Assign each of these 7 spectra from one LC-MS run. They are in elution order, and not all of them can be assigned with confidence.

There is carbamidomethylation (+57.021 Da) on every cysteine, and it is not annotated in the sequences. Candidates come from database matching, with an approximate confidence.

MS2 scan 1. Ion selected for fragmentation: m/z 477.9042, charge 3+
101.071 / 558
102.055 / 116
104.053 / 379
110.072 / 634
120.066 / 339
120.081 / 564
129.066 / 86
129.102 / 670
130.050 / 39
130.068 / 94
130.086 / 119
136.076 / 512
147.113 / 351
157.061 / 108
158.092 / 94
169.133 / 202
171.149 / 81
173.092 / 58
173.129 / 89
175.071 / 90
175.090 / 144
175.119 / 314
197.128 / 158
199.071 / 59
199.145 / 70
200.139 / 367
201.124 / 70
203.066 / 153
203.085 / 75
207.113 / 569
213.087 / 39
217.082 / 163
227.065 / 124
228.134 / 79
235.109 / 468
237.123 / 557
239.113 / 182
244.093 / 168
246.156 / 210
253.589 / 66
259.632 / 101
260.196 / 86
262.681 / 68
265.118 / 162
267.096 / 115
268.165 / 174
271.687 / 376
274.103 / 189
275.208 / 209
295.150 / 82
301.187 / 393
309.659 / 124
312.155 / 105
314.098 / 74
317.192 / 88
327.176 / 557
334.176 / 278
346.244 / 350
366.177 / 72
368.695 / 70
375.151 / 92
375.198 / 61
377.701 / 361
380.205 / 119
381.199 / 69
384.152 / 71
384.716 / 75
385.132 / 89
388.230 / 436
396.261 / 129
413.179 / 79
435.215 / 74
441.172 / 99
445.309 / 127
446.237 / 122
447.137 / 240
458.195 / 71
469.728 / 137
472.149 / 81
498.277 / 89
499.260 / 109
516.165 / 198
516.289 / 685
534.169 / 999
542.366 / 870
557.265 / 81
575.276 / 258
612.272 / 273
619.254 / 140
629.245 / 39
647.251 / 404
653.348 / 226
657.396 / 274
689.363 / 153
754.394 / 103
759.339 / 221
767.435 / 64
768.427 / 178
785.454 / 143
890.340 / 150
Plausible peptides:
#1 MAM(ox)D(-h2o)SLQDPVAKK, probability 0.70
#2 M(ox)AMD(-h2o)SLQDPVAKK, probability 0.15
#3 MAM(ox)DS(-h2o)LQDPVAKK, probability 0.05
Neutral mass: 1430.691 Da
Assigned peaks for the leading candidate: immonium Q 101.071, immonium M 104.053, y1-18 129.102, y1-17 130.086, y1 147.113, a2 175.090, b2 203.085, int(PVA) 268.165, y5^2 271.687, y2 275.208, int(DPV) 312.155, y3 346.244, y7-17^2 384.716, int(PVAK) 396.261, y4 445.309, b4 447.137, b5 534.169, y5 542.366, a6 619.254, b6-18 629.245, b6 647.251, y6 657.396, y7-18 767.435, y7-17 768.427, y7 785.454, b8 890.340

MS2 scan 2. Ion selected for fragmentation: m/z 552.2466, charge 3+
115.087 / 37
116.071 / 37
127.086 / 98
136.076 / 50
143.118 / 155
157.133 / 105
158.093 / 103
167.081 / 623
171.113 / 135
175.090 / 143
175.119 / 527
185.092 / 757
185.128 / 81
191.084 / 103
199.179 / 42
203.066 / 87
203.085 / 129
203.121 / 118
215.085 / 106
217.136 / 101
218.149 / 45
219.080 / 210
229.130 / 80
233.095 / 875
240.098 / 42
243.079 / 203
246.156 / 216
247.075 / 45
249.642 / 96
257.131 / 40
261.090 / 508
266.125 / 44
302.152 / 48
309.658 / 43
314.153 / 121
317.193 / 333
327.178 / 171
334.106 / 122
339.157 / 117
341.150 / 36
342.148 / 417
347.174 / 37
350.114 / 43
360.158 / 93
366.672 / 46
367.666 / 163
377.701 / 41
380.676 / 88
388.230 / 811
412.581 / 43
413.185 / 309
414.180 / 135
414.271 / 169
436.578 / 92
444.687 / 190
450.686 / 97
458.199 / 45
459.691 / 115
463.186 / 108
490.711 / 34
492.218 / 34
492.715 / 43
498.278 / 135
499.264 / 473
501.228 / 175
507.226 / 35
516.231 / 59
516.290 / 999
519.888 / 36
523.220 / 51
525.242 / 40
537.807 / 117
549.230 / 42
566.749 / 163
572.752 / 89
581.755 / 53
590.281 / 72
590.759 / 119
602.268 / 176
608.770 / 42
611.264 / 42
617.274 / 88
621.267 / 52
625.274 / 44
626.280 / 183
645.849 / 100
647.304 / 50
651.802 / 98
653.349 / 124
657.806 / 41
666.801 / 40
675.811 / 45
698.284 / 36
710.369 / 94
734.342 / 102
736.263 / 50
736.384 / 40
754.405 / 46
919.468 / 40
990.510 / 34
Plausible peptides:
#1 EMVAMLSDTHQAAAR and an aluminium ion in place of three protons (+23.958 Da), position not fixed by the fragments, probability 0.90
Neutral mass: 1653.718 Da
Assigned peaks: int(VA-28) 143.118, y1-17 158.093, int(VA) 171.113, int(AM-28) 175.090, y1 175.119, int(AM) 203.085, y2-17 229.130, a2 233.095, b2-18 243.079, y2 246.156, b2 261.090, int(HQ) 266.125, int(MVA) 302.152, y3 317.193, y6^2 327.178, b3-18 342.148, b3 360.158, y7^2 377.701, y4 388.230, b4-18 413.185, y9^2 490.711, y5-17 499.264, y5 516.290, y6 653.349, y7-18 736.384

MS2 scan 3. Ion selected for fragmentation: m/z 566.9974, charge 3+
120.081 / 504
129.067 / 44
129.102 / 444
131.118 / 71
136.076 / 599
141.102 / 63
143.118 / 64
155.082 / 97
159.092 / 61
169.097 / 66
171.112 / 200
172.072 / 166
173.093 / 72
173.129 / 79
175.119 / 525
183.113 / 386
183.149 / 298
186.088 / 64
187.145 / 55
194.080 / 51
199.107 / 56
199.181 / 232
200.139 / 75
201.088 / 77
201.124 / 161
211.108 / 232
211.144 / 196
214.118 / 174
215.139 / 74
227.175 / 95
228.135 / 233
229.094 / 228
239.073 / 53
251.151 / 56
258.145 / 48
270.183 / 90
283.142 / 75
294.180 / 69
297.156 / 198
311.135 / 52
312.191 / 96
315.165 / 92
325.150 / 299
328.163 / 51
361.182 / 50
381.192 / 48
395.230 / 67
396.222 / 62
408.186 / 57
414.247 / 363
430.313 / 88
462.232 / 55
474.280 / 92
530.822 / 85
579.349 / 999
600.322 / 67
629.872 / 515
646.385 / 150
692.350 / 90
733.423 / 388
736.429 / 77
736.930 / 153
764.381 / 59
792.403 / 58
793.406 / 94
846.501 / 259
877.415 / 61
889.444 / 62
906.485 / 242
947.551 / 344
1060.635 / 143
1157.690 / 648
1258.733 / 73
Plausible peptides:
#1 LNGGVTPLTLSSELK(me)R, probability 0.85
#2 none of these, probability 0.15
Calculated monoisotopic mass: 1697.9676 Da; Bonds covered: 10 of 15; Neutral mass: 1697.970 Da
Assigned peaks: int(TP-28) 171.112, int(NG) 172.072, int(VT-28) 173.129, y1 175.119, int(VT-18) 183.113, int(PL-28) 183.149, int(LT-28) 187.145, int(TP) 199.107, a2 200.139, int(VT) 201.124, b2-17 211.108, int(PL) 211.144, int(GGV) 214.118, int(LT) 215.139, b2 228.135, int(NGG) 229.094, int(GVT) 258.145, int(TPL-18) 294.180, int(TPL) 312.191, int(GGVT) 315.165, b4-17 325.150, int(NGGV) 328.163, y3 430.313, y8^2 474.280, y9^2 530.822, y10^2 579.349, y11^2 629.872, y5 646.385, y6 733.423, y14^2 736.429, y7 846.501, y8 947.551, y9 1060.635, y10 1157.690, y11 1258.733

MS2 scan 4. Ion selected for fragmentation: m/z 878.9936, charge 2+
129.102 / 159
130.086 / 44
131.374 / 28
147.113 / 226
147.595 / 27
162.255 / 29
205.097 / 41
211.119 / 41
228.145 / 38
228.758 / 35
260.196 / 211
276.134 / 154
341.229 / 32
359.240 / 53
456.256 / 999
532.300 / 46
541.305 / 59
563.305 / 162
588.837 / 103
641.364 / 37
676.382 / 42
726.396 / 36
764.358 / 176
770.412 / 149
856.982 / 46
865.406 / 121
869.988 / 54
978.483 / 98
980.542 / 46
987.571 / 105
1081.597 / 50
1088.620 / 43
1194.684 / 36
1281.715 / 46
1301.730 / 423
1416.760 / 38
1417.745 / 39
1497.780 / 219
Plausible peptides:
#1 ARLN(deam)GGVTPLTLSSELK, probability 0.99
Calculated monoisotopic mass: 1755.9731 Da; Bonds covered: 11 of 16; Neutral mass: 1755.973 Da
Assigned peaks: y1-18 129.102, y1-17 130.086, y1 147.113, b2-17 211.119, b2 228.145, y2 260.196, b3 341.229, b4 456.256, b11-18^2 532.300, b11^2 541.305, y5 563.305, b12-18^2 588.837, b13^2 641.364, y6 676.382, b8 770.412, precursor-18^2 869.988, b10 980.542, y9 987.571, b11 1081.597, y10 1088.620, b12 1194.684, b13 1281.715, y13 1301.730, y14 1416.760, b15 1497.780

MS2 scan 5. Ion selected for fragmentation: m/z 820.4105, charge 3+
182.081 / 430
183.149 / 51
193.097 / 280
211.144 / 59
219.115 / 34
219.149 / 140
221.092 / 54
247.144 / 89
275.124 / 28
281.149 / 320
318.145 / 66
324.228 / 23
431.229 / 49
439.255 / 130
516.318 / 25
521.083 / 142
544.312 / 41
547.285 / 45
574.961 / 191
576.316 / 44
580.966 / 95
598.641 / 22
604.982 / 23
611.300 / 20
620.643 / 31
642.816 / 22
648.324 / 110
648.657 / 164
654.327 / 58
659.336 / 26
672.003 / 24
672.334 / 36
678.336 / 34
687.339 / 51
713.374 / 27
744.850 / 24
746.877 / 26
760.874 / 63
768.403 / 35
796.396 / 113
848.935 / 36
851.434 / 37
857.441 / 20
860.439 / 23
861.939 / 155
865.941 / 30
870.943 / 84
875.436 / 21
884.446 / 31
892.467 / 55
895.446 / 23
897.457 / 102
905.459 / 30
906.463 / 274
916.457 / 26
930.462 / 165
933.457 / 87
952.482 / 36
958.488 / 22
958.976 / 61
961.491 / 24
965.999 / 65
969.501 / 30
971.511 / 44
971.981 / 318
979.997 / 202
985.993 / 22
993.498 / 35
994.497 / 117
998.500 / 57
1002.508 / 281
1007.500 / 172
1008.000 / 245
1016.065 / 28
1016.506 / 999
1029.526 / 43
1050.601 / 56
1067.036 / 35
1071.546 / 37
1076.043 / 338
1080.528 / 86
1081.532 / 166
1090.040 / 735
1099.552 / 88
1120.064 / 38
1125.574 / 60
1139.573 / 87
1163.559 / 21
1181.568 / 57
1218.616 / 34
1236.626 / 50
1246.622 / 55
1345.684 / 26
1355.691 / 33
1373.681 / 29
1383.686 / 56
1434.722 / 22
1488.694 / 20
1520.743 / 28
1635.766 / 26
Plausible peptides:
#1 GYPLLDHHFTPRPGAAETAFVY, probability 0.99
Calculated monoisotopic mass: 2458.2070 Da; Bonds covered: 15 of 21; Neutral mass: 2458.210 Da
Assigned peaks: y1 182.081, int(PL-28) 183.149, a2 193.097, int(PL) 211.144, int(AF) 219.115, int(FV-28) 219.149, b2 221.092, int(FV) 247.144, int(HH) 275.124, y2 281.149, b3 318.145, int(PLL) 324.228, b4 431.229, int(PLLD) 439.255, a5 516.318, b5 544.312, int(PLLDH) 576.316, b6 659.336, int(PLLDHH) 713.374, a7 768.403, b7 796.396, b16^2 865.941, a8 905.459, b17^2 930.462, b8 933.457, b18-18^2 971.981, b19-17^2 1008.000, b19^2 1016.506, y19^2 1071.546, b9 1080.528, b20-17^2 1081.532, b20^2 1090.040, y20^2 1120.064, b21^2 1139.573, b10-18 1163.559, b10 1181.568, b12 1434.722

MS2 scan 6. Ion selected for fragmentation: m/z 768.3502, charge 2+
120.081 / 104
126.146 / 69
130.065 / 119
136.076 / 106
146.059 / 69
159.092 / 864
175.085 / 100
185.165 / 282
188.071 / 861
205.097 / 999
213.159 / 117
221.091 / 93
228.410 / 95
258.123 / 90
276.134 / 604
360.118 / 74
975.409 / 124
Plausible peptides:
#1 IVSDGNGM(ox)NAWVAW, probability 0.90
Calculated monoisotopic mass: 1534.6875 Da; Bonds covered: 4 of 13; Neutral mass: 1534.686 Da
Assigned peaks: immonium W 159.092, a2 185.165, y1 205.097, b2 213.159, y2-18 258.123, y2 276.134, b10 975.409

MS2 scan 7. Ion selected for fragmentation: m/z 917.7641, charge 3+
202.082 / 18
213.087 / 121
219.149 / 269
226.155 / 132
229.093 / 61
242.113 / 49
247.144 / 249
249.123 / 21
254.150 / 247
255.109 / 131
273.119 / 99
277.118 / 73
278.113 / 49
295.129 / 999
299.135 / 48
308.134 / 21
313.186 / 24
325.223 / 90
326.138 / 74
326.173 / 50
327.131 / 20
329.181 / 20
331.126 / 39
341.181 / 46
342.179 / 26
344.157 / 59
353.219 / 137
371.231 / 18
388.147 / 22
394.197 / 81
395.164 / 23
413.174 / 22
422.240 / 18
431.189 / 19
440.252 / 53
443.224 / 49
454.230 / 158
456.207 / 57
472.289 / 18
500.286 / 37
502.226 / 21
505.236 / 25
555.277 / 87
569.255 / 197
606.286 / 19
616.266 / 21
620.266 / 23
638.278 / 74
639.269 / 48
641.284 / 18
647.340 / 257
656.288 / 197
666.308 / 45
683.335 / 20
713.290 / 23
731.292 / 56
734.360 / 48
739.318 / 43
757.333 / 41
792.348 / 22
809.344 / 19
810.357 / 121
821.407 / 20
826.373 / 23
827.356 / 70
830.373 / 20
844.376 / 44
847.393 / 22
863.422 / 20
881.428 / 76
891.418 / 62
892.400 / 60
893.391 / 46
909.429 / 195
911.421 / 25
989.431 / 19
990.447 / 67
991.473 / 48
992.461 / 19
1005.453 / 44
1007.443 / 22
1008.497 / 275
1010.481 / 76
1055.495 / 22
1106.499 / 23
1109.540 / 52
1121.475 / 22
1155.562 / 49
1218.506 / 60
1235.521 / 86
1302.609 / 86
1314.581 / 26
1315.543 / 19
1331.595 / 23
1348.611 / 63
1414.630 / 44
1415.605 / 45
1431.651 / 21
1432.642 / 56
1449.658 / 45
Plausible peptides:
#1 ANSASANDLYNNLTPDLQDSPGVVFE, probability 0.99
Calculated monoisotopic mass: 2750.2671 Da; Bonds covered: 16 of 25; Neutral mass: 2750.270 Da
Assigned peaks: int(SPG) 242.113, int(PGV) 254.150, b3-18 255.109, b3 273.119, y2-18 277.118, y2 295.129, int(PDL) 326.173, b4-17 327.131, int(NLT) 329.181, int(QDS) 331.126, int(SPGV) 341.181, int(NNL) 342.179, b4 344.157, int(PGVV) 353.219, int(SAND) 388.147, y3 394.197, b5-18 413.174, b5 431.189, int(NNLT) 443.224, int(PDLQ) 454.230, int(PGVVF) 500.286, b6 502.226, int(LYNN) 505.236, int(PDLQD) 569.255, b7 616.266, y6 647.340, int(PDLQDS) 656.288, b8-18 713.290, b8 731.292, y7 734.360, b9-18 826.373, b9-17 827.356, b9 844.376, b10-18 989.431, b10 1007.443, b11 1121.475, b12-17 1218.506, b12 1235.521, y12 1302.609, b13-17 1331.595, b13 1348.611, b14-18 1431.651, b14-17 1432.642, b14 1449.658

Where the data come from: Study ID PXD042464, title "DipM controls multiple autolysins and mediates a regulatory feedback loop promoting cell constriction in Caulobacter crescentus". Species: Caulobacter vibrioides. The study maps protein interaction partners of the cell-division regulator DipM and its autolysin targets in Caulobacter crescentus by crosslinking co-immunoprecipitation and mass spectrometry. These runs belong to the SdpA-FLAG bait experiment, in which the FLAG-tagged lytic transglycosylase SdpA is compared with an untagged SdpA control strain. Recorded for this sample: strain: NA1000 derivative; material: cells; extract: anti-FLAG co-immunoprecipitation after formaldehyde crosslinking. Digestion protease: trypsin. Data were collected with HCD fragmentation on Q Exactive Plus.